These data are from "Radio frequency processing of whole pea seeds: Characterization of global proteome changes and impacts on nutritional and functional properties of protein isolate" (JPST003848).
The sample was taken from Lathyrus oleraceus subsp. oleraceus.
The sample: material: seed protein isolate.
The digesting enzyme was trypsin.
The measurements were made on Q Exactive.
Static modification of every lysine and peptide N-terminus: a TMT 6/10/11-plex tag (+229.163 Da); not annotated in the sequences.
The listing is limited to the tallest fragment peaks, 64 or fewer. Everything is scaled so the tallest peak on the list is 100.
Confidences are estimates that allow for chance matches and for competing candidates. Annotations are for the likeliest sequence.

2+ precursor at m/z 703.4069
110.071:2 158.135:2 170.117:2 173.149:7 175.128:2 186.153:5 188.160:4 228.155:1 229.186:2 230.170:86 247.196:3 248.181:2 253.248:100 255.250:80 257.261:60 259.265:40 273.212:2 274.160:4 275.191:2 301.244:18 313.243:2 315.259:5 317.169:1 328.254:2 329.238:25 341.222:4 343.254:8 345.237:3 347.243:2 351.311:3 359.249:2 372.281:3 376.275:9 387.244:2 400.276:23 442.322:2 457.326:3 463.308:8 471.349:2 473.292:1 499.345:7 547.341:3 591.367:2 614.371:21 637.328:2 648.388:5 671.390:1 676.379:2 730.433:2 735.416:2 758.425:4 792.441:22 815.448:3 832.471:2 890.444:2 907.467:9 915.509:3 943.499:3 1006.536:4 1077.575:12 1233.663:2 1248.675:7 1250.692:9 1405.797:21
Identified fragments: {"cleaved tag": 230.17, "b(1)": 329.24, "b(2)": 400.28, "y(6)": 792.44, "b(4)": 614.37, "parent": 1405.80, "a(1)": 301.24, "y(9)": 1077.58, "y(7)": 907.47, "y(1)": 376.28, "y(2)": 463.31, "b(3)": 499.35, "y(4)": 648.39, "y(8)": 1006.54, "b(6)": 758.43, "a(2)": 372.28, "b(7)": 815.45, "b(8)": 943.50, "a(8)": 915.51, "y(5)": 735.42, "a(3)": 471.35, "y(7)-NH3": 890.44, "y(3)": 591.37, "y(1)-NH3": 359.25, "a(6)": 730.43, "b(5)": 671.39}
Possible identities:
  VAVDGSGQSK	0.99
Theoretical neutral mass: 1404.7978 Da
Matched intensity: 44%
Bonds covered: 9 of 9
Observed mass: 1404.799 Da
Residues whose order the peaks leave open: none